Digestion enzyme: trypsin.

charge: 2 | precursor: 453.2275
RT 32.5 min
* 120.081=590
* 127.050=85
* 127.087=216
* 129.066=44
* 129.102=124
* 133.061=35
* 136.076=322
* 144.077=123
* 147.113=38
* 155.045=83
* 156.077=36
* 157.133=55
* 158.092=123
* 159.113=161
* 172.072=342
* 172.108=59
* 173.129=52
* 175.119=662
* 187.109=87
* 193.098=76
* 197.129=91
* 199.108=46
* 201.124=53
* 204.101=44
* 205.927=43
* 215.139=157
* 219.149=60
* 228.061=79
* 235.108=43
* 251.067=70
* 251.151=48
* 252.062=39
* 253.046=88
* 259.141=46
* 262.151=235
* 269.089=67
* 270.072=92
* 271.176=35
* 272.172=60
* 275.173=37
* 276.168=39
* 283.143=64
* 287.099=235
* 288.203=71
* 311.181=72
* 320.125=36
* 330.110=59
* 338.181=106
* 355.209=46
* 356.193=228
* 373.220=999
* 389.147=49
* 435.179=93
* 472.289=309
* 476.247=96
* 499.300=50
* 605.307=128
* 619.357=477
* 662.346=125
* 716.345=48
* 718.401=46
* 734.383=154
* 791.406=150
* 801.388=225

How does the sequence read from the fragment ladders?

With m/z 453.2275 and charge 2+, the precursor has a neutral mass of 904.440 Da.

y series, reading in from the C-terminus, initial value water plus a proton (19.018):
y1 175.119: +156.101 = R
y2 276.168: +101.049 = T
y3 373.220: +97.052 = P
y4 472.289: +99.069 = V
y5 619.357: +147.068 = F
y6 734.383: +115.026 = D
y7 791.406: +57.023 = G
What is left from the last y ion to MH+: 114.04 = N

Series: b; read from: N-terminus; start: a proton (1.007):
b2 172.072: +171.065 = a gap (could be G + N, in either order)
b3 287.099: +115.027 = D

Matched to NGDFVPTR, 904.440 Da calc.

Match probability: 99%
Fragment matches:
120.081  immonium F
144.077  a2
155.045  b2-NH3
158.092  y1-NH3
172.072  b2
175.119  y1
197.129  internal VP
199.108  internal PT
259.141  y2-NH3
269.089  b3-H2O
270.072  b3-NH3
276.168  y2
287.099  b3
320.125  internal GDF
355.209  y3-H2O
356.193  y3-NH3
373.220  y3
472.289  y4
619.357  y5
734.383  y6
791.406  y7